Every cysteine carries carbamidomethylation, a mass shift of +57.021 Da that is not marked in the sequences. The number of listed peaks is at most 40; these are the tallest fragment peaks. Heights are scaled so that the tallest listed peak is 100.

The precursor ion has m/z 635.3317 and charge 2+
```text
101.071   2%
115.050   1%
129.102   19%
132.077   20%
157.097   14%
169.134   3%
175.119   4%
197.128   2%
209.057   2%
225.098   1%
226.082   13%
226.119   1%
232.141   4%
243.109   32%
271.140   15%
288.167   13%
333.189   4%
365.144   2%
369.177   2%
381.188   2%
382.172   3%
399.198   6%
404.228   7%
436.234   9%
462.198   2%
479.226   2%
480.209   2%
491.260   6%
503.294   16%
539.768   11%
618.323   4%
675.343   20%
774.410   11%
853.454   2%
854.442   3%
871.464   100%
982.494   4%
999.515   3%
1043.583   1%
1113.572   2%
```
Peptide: GVNQPVGDVATGR
Confidence: 0.99
Alternatives: none close
Modifications: none
Chemical formula: C52H88N18O19
Calculated mass: 1268.6473 Da
Mass error: +1.2 ppm
Explained intensity: 81%
Protein match: Carbamoyl phosphate synthase small chain (carA, Q0RF80)
Location: 328-340
Taxon: Frankia alni
Measured neutral mass: 1268.649 Da
Stretches of unproven order: G1-V2
Peak annotations:
Q immonium 101.071
a2 129.102
b2 157.097
internal PV-CO 169.134
y1 175.119
internal PV 197.128
internal QP 226.119
y2 232.141
internal NQ 243.109
b3 271.140
y3 333.189
internal PVGD 369.177
b4-H2O 381.188
b4-NH3 382.172
b4 399.198
y4 404.228
y9(2+) 436.234
b5-NH3 479.226
y10-H2O(2+) 491.260
y5 503.294
y6 618.323
y7 675.343
y8 774.410
y9-H2O 853.454
y9-NH3 854.442
y9 871.464
y10-NH3 982.494
y10 999.515
y11 1113.572

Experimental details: Biological source: Frankia alni ACN14a. Recorded for this sample: strain: ACN14a. Peptides were generated by digestion with trypsin. Spectra were acquired on Q Exactive.